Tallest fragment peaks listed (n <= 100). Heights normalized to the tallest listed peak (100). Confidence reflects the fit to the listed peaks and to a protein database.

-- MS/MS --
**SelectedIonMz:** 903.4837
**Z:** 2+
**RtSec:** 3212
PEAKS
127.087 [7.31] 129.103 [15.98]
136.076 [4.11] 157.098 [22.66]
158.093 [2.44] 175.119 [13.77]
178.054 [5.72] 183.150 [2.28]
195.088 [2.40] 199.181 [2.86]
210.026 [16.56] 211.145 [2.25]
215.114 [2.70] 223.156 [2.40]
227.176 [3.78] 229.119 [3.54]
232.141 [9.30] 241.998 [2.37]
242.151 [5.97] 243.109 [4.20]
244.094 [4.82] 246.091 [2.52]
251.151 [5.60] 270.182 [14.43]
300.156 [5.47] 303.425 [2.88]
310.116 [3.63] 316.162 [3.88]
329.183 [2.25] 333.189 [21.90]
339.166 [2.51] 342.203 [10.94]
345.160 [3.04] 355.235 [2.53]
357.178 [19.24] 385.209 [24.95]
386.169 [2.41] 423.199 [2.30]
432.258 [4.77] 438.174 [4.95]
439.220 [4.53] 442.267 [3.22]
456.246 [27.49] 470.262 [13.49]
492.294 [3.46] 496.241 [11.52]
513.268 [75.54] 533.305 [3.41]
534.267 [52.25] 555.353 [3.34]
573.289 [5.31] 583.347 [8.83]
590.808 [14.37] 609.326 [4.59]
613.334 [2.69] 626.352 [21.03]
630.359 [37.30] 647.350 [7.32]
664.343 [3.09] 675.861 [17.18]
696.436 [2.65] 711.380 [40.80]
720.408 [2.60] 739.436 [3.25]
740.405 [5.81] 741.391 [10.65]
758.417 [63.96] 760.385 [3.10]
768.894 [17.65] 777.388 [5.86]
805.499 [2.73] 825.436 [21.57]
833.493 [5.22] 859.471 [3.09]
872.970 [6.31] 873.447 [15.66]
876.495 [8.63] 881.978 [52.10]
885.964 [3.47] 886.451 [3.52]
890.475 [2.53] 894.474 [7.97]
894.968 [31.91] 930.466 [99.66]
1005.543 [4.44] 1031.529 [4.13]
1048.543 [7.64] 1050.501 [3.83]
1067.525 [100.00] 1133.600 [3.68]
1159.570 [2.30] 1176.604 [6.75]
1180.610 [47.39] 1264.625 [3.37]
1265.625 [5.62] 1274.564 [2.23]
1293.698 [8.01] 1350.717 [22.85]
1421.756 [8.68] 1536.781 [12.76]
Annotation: 129.103: a1; 157.098: b1; 158.093: y1-NH3; 175.119: y1; 195.088: internal-HG; 199.181: internal-LL-CO; 215.114: y2-NH3; 223.156: internal-LH-CO; 227.176: internal-LL; 229.119: internal-LD; 232.141: y2; 242.151: internal-AGL; 244.094: internal-DQ; 251.151: internal-LH; 270.182: b2; 300.156: internal-LDA; 310.116: internal-HGD; 316.162: y3-NH3; 333.189: y3; 355.235: internal-AGLL; 357.178: internal-LDAG; 385.209: b3; 423.199: internal-LHGD; 432.258: y4; 438.174: internal-HGDQ; 456.246: b4; 513.268: b5; 533.305: y5; 534.267: y10++; 590.808: y11++; 613.334: y6-NH3; 626.352: b6; 630.359: y6; 647.350: y12++; 675.861: y13++; 711.380: y14++; 739.436: b7; 740.405: y7-H2O; 741.391: y7-NH3; 758.417: y7; 760.385: y15-NH3++; 768.894: y15++; 825.436: y16++; 873.447: y8; 876.495: b8; 894.474: parent-H2O++; 894.968: parent-NH3++; 930.466: y9; 1048.543: b10; 1050.501: y10-NH3; 1067.525: y10; 1159.570: b11-NH3; 1176.604: b11; 1180.610: y11; 1293.698: y12; 1350.717: y13; 1421.756: y14; 1536.781: y15
Peptide matches: {"[Carbamyl]-LLDAGLLHGDQPTVTGR": 0.70}
Neutral mass: 1804.953 Da

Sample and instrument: Biological source: Candidatus Nitrospira inopinata. Cells lysed in urea/thiourea, reduced with DTT, alkylated with iodoacetamide, trypsin digested, desalted on C18 ZipTips; nanoLC-MS on Q Exactive HF, Orbitrap MS 350-1550 m/z at 120,000 resolution. Proteolytic enzyme: trypsin. Acquisition: HCD on Q Exactive HF.